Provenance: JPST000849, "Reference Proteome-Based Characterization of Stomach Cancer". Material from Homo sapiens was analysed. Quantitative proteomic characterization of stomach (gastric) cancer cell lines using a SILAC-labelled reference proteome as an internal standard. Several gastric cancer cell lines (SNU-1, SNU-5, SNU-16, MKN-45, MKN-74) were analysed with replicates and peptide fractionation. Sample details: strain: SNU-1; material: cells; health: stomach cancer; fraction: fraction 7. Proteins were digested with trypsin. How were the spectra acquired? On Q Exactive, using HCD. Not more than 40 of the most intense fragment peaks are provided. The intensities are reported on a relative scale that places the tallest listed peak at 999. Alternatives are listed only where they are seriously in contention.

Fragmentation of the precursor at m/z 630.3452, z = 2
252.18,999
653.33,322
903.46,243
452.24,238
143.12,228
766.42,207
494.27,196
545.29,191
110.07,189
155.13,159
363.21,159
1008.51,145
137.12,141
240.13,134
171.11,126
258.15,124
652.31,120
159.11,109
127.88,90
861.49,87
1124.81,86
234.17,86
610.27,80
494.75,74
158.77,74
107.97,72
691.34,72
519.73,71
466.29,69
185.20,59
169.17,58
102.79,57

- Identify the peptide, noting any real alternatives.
  * GISVHISNAEPK(+8.01): 0.99

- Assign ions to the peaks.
  - 110.07: Imm-H
- 137.12: y1-18
- 143.12: a2
- 155.13: y1
- 171.11: b2
- 234.17: y2-18
- 240.13: b3-18
- 252.18: y2
- 258.15: b3
- 363.21: y3-18
- 452.24: y8^2
- 494.27: b5
- 545.29: y10^2
- 653.33: y6
- 766.42: y7
- 1008.51: b10

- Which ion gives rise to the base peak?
  At m/z 252.18 the ion is y2, which denotes the last 2 residues (PK), charge 1+.